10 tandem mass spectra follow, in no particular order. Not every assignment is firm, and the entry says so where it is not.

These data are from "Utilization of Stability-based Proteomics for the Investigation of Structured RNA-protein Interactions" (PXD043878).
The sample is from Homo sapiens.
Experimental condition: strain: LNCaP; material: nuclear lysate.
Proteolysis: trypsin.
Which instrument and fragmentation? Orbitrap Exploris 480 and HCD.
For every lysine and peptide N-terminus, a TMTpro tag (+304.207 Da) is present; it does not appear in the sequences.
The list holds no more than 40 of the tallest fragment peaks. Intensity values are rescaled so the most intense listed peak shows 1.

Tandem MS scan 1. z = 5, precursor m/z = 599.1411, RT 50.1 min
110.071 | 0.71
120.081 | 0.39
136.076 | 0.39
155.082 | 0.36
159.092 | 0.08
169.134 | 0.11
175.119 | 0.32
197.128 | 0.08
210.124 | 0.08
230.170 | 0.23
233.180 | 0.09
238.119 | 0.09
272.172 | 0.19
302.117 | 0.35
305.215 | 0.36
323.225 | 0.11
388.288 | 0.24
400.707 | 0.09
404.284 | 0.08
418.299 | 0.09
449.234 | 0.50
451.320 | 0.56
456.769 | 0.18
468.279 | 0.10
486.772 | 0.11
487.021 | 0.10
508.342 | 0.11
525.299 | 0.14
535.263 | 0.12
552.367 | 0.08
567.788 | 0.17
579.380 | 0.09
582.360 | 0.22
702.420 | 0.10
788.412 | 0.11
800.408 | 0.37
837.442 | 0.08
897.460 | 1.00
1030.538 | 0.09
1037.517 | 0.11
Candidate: no reliable match

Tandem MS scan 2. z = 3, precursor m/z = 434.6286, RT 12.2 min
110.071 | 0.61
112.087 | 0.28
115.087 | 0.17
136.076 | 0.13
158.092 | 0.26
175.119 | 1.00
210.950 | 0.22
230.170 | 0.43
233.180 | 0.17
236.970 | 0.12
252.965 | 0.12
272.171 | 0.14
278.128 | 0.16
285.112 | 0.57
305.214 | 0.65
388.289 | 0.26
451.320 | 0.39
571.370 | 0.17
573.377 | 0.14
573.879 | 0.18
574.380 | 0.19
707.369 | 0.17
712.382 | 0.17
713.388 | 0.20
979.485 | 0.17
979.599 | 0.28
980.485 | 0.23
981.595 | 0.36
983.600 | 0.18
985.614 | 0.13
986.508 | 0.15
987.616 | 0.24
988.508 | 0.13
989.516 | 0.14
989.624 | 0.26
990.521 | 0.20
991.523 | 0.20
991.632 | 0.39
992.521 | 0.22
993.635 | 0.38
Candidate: no confident match

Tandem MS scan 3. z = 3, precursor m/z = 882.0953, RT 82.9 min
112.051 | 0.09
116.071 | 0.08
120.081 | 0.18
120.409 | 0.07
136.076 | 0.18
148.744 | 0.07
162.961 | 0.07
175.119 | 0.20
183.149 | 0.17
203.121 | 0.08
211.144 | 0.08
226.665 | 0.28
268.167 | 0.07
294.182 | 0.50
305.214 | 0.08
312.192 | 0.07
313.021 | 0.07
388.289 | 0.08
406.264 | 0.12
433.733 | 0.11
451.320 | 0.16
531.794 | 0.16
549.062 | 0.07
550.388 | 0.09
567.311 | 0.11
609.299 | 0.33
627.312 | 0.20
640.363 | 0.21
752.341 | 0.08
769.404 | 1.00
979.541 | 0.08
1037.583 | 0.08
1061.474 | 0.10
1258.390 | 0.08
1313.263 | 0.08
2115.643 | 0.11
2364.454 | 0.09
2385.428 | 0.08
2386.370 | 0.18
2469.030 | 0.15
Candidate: not identified

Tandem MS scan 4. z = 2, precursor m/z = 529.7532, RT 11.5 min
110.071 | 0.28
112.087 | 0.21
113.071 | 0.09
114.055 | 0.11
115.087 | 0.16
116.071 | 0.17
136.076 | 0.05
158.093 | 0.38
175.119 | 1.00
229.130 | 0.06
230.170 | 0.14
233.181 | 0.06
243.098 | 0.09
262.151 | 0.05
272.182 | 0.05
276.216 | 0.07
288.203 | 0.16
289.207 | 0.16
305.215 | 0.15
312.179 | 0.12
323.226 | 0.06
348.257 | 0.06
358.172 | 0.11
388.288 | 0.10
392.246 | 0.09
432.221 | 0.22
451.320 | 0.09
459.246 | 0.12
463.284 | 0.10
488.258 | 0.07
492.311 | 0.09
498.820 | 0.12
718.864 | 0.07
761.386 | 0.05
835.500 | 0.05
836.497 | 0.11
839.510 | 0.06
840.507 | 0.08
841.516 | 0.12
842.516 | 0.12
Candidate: no confident match

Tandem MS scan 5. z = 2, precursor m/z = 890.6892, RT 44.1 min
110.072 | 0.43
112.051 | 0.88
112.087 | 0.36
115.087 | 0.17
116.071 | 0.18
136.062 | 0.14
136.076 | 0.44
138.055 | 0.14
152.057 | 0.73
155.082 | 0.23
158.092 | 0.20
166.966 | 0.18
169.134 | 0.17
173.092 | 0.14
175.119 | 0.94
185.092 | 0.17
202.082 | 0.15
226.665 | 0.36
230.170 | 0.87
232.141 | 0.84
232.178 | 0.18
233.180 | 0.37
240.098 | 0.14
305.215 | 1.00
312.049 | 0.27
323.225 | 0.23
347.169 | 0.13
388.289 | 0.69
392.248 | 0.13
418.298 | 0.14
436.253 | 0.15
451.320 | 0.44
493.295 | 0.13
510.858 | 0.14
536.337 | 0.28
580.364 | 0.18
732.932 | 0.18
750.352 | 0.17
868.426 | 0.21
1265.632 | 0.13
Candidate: unknown

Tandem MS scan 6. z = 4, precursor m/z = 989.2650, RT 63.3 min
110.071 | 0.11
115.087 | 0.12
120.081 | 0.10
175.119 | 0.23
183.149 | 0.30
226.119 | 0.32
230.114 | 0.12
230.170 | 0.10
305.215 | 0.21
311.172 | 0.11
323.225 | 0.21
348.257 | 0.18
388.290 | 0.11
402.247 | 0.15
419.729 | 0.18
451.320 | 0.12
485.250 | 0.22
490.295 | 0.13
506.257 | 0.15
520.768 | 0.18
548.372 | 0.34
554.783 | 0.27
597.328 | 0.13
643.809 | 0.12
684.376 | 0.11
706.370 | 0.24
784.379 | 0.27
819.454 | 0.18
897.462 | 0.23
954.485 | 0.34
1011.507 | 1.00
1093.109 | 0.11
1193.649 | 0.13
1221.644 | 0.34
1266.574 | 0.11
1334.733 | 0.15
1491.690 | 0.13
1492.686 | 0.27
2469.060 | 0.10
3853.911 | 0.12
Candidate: no reliable match

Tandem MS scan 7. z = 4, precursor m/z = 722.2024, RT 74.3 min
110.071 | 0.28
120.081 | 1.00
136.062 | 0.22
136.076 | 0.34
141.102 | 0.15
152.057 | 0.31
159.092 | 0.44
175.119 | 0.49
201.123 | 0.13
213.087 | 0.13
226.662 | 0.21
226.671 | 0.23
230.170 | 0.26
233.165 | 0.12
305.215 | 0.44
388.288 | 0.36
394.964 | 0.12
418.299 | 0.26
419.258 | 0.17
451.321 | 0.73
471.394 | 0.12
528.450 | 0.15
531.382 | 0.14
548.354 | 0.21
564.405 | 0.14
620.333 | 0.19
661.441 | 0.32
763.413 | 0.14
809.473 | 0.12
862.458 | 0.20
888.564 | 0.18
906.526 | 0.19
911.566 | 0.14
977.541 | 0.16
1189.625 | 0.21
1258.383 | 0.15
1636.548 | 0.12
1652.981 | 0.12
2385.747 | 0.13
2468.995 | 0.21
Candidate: KINRLPTPIAGLDNIILFLR, probability 90%
Interpreted peaks: immonium F = 120.081 | y1 = 175.119 | cleaved tag = 305.215 | y4 = 548.354 | y5 = 661.441 | y7 = 888.564 | y15 = 1652.981

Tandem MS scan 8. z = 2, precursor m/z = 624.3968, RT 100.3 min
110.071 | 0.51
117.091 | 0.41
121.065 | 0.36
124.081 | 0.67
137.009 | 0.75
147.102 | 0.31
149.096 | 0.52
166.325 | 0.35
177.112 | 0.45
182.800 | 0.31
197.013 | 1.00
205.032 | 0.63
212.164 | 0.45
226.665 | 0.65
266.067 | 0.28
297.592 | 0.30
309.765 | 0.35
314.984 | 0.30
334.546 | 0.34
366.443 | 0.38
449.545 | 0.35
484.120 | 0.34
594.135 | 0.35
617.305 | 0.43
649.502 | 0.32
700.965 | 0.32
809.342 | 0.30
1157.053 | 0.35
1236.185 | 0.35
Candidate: unknown

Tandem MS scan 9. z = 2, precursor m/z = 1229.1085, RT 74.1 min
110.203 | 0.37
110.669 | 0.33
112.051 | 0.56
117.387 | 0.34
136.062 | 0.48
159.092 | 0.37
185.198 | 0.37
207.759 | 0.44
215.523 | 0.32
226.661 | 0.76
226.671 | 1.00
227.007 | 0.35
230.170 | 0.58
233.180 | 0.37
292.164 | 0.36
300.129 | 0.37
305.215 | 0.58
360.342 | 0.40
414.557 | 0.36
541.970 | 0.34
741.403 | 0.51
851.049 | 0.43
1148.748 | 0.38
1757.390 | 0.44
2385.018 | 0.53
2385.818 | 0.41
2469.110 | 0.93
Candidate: unassigned

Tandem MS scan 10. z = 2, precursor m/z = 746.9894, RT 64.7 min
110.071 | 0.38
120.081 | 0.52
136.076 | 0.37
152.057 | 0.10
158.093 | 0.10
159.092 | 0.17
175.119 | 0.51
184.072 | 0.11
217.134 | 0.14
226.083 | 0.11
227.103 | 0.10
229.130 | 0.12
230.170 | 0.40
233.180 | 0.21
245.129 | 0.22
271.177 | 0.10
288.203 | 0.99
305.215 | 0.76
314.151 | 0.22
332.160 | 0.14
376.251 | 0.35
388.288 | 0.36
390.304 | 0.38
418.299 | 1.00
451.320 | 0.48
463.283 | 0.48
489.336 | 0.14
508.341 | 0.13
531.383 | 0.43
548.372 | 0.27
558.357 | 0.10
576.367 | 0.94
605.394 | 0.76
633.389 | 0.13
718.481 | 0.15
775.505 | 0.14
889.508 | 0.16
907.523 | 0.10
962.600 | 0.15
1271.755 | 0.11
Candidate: IIPFLPGK, probability 90%
Interpreted peaks: immonium F = 120.081 | cleaved tag = 305.215 | a1 = 390.304 | b1 = 418.299 | y1 = 451.320 | y2 = 508.341 | b2 = 531.383 | y3 = 605.394 | y4 = 718.481 | b4 = 775.505 | y6 = 962.600